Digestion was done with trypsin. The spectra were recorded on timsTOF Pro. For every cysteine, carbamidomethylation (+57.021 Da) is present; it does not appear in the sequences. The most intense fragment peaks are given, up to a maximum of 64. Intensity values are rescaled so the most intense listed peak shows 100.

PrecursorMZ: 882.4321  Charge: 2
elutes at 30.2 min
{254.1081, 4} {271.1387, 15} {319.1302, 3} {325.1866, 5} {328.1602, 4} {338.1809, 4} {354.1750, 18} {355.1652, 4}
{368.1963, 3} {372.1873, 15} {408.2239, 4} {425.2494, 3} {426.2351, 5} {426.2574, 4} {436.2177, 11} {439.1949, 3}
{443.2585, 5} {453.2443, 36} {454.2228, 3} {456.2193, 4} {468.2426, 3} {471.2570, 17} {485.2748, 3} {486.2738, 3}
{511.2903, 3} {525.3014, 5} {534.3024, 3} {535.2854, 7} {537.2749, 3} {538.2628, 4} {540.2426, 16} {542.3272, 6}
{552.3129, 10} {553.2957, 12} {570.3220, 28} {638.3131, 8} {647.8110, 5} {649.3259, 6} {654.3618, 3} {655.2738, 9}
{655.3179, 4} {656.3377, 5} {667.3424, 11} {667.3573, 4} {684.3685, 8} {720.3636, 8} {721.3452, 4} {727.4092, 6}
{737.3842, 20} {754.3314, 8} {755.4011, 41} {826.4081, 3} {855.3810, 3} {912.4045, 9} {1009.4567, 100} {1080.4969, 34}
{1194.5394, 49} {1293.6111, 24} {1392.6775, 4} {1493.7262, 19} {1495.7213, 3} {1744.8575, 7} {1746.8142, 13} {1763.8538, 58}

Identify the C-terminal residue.
It is arginine (R).

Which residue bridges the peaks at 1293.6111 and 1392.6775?
The spacing comes out at 99.0664. That corresponds to valine (V), residue mass 99.0684.

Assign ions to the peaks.
1009.4567	y9
1763.8538	p
1194.5394	y11
755.4011	b8
453.2443	b5-H2O
1080.4969	y10
570.3220	b6
1293.6111	y12
737.3842	b8-H2O
1493.7262	y14
354.1750	b4-H2O
471.2570	b5
540.2426	y4
372.1873	b4
271.1387	b3
553.2957	b6-NH3
667.3424	b7-NH3
552.3129	b6-H2O
912.4045	y8
655.2738	y5
684.3685	b7
754.3314	y6
542.3272	a6
727.4092	a8
443.2585	a5
1392.6775	y13
338.1809	y2
355.1652	b4-NH3
855.3810	y7
454.2228	b5-NH3

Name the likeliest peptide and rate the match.
NGVTVVNAPGTVDSDYR, 99%

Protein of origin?
Deoxyuridine 5'-triphosphate nucleotidohydrolase (dut, B8GVZ0), residues 82 to 98.